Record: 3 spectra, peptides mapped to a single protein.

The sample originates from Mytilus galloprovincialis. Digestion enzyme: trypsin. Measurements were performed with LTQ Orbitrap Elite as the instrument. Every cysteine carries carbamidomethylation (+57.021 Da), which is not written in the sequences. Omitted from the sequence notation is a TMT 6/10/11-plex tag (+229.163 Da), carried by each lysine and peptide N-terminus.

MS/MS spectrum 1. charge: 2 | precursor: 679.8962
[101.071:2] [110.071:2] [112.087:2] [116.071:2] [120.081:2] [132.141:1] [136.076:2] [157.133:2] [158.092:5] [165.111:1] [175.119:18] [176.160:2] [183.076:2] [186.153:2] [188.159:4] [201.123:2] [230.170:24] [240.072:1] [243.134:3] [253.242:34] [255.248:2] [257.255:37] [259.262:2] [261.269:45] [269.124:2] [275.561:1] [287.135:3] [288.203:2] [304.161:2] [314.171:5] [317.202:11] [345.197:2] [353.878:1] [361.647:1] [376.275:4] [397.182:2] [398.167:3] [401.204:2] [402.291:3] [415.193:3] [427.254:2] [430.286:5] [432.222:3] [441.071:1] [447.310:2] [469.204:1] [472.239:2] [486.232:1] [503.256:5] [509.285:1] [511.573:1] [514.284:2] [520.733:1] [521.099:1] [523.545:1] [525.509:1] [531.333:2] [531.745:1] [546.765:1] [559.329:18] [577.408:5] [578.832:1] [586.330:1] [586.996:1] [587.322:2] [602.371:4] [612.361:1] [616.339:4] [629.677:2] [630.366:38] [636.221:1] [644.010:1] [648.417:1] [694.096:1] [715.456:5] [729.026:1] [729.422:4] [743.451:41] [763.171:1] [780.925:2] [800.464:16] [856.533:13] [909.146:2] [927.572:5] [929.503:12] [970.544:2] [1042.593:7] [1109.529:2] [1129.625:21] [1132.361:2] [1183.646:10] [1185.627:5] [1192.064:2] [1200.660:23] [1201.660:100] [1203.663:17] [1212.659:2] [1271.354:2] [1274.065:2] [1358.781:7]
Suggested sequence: SLEALIAQER [99%]
Explained peaks:
ion	m/z
b5	743.451
b4	630.366
intact tag	230.170
y1	175.119
b3	559.329
y7	800.464
b6	856.533
y8	929.503
b1	317.202
y9	1042.593
precursor	1358.781
b7	927.572
internal LEA	314.171
a5	715.456
b2	430.286
y4	503.256
y1-NH3	158.092
a4	602.371
y5	616.339
y6	729.422
y3-NH3	415.193
a2	402.291
y2-NH3	287.135
y3	432.222
y2	304.161
a3	531.333
Q immonium	101.071
internal LEAL	427.254
R-NH3 immonium	112.087
b4-H2O	612.361
y4-NH3	486.232

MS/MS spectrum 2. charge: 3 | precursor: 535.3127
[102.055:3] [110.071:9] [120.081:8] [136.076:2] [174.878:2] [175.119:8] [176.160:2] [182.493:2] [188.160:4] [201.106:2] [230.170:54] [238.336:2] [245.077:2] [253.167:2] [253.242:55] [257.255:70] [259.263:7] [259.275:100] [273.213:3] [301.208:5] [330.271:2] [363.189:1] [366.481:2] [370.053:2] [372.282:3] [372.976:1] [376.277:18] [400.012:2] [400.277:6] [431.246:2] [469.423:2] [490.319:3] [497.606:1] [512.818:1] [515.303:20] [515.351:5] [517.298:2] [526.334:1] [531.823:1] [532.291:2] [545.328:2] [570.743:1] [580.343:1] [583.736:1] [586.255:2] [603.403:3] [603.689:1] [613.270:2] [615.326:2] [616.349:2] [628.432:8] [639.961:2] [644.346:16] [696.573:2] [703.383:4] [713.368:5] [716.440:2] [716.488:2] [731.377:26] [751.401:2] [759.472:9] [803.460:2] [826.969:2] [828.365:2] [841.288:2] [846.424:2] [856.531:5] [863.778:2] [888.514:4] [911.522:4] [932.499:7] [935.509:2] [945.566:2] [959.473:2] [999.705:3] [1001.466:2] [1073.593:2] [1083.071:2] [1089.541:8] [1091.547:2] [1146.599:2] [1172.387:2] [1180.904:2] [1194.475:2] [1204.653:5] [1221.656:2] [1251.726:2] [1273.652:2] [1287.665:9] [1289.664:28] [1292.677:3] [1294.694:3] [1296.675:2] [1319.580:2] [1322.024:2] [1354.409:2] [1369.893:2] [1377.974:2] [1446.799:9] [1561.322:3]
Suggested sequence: AVDESPMLRK [99%]
Explained peaks:
ion	m/z
intact tag	230.170
b5	731.377
b3	515.303
y1	376.277
b4	644.346
y4-NH3	759.472
y3-NH3	628.432
b2	400.277
y5-NH3	856.531
b1	301.208
b5-H2O	713.368
y8	1204.653
y2-NH3	515.351
a5	703.383
a1	273.213
a2	372.282
E immonium	102.055
b7	959.473
a4	616.349

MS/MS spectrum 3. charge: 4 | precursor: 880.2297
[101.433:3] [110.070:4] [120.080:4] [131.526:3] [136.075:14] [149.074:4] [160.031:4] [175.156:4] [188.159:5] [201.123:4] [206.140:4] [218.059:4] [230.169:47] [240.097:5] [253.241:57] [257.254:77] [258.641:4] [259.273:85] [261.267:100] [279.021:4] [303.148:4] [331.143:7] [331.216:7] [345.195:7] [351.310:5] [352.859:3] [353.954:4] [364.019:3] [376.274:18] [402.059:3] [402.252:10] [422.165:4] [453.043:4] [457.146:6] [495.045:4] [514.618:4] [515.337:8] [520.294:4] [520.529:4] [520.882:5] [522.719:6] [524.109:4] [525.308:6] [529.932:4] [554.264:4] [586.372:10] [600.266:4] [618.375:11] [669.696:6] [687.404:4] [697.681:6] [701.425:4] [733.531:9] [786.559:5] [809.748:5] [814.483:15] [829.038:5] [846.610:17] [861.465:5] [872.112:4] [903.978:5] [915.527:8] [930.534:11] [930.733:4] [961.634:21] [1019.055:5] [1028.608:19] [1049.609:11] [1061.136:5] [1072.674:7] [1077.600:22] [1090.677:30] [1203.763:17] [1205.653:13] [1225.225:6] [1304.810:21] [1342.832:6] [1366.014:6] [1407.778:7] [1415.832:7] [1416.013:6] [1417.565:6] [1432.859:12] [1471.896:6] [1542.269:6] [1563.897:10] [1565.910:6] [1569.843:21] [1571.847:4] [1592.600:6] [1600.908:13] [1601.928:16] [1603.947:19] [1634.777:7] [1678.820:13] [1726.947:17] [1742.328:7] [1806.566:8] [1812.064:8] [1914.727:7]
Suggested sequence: DKNNFQQQCGIYMQTIEDLKK [99%]
Explained peaks:
ion	m/z
intact tag	230.169
y5	1090.677
b5	1077.600
y4	961.634
y7	1304.810
y1	376.274
y3	846.610
y10	1726.947
y6	1203.763
Y immonium	136.075
b6	1205.653
b10	1678.820
y8	1432.859
a5	1049.609
b4	930.534
y9	1563.897
y2	733.531
y5-H2O	1072.674
y8-NH3	1415.832
b1	345.195
internal CGI	331.143
F immonium	120.080
Probably mixed in: TAIAIDTIINQK (2+), giving b2 402.252, b3 515.337, b4 586.372, y3 618.375, b6 814.483, b7 915.527, b8 1028.608

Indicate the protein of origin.
IF rod domain-containing protein (MGAL_10B045472, A0A8B6FYZ0).

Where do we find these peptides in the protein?
DKNNFQQQCGIYMQTIEDLKK (170-190), AVDESPMLRK (229-238), SLEALIAQER (398-407).

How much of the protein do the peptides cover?
The peptides cover 41 of the 519 residues, i.e. 8%.